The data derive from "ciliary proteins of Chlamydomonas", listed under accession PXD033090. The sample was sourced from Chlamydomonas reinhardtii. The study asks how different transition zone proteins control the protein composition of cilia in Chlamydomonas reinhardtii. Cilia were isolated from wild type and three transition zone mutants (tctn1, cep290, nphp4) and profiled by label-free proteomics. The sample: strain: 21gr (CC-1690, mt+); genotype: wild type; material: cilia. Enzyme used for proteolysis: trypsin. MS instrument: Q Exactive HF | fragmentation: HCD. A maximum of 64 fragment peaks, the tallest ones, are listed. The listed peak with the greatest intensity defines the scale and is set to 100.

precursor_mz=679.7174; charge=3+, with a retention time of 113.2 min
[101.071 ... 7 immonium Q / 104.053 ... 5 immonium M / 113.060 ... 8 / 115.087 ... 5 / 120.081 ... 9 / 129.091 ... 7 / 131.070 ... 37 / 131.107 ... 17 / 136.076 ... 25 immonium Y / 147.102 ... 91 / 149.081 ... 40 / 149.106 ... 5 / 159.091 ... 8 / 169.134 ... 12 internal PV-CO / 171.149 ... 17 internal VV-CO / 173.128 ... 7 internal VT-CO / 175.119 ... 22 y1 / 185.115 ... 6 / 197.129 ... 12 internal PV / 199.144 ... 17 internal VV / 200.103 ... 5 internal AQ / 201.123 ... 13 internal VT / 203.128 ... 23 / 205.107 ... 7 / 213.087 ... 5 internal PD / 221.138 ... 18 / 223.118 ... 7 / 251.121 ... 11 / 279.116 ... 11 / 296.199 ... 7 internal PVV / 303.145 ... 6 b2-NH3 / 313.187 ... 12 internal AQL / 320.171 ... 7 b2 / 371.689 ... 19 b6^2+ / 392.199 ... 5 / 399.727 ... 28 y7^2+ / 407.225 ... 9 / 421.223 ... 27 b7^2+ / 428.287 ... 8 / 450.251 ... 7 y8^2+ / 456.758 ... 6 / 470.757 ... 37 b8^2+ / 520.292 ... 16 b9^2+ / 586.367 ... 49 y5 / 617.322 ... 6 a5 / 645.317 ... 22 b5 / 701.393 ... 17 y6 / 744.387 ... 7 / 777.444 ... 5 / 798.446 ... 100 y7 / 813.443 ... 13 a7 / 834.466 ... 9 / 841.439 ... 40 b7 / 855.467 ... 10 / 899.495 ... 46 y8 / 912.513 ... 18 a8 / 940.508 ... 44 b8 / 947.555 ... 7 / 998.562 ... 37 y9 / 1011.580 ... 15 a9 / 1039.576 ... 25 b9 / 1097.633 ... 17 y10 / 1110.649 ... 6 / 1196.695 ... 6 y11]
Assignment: YRPPMPVVVVTPDAQLVR, confident, 99%
Chemical formula: C93H153N25O24S | Theoretical neutral mass: 2036.1241 Da | Error: +3.1 ppm | Share of listed intensity explained: 67% | Bond coverage: 11 of 17 | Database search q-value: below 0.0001 | Neutral mass: 2036.130 Da | Residues the ladder does not order: Y1-R2, P3-M5, A14-V17